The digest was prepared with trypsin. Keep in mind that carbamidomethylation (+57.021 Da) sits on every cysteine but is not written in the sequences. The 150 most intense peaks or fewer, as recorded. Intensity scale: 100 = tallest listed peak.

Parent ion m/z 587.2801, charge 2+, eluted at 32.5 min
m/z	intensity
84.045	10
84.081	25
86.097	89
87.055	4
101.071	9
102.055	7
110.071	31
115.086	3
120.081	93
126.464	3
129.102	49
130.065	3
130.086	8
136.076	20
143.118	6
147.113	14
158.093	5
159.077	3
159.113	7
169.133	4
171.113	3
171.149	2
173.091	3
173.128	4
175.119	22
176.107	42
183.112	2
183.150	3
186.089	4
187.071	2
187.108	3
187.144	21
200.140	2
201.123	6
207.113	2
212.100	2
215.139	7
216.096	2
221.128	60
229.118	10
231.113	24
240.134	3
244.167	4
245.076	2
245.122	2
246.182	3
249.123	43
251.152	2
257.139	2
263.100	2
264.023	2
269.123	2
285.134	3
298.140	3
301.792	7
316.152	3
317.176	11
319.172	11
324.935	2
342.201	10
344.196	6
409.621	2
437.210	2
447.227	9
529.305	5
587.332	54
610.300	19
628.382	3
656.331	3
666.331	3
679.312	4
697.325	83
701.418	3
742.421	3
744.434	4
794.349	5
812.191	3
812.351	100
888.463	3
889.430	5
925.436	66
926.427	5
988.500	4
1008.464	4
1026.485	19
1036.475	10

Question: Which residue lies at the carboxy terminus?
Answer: Arginine, R.

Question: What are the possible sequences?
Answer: {"FTIDSYQGSR": "confident, 99%"}

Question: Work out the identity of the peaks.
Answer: y1 175.119 | y3 319.172 | y4 447.227 | y5 610.300 | y6 697.325 | y7 812.351 | y8 925.436 | y9 1026.485 | b2 249.123 | y1-NH3 158.093 | y2-NH3 245.122 | y6-H2O 679.312 | y9-H2O 1008.464 | b2-H2O 231.113 | b3-H2O 344.196 | a2 221.128 | internal-QG 186.089 | internal-TI-CO 187.144 | internal-ID-CO 201.123 | internal-TI 215.139 | internal-ID 229.118 | internal-IDS-H2O 298.140 | internal-IDS 316.152 | Q-NH3 immonium 84.045 | L/I immonium 86.097 | Q immonium 101.071 | F immonium 120.081 | Y immonium 136.076

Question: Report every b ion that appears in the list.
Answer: b2.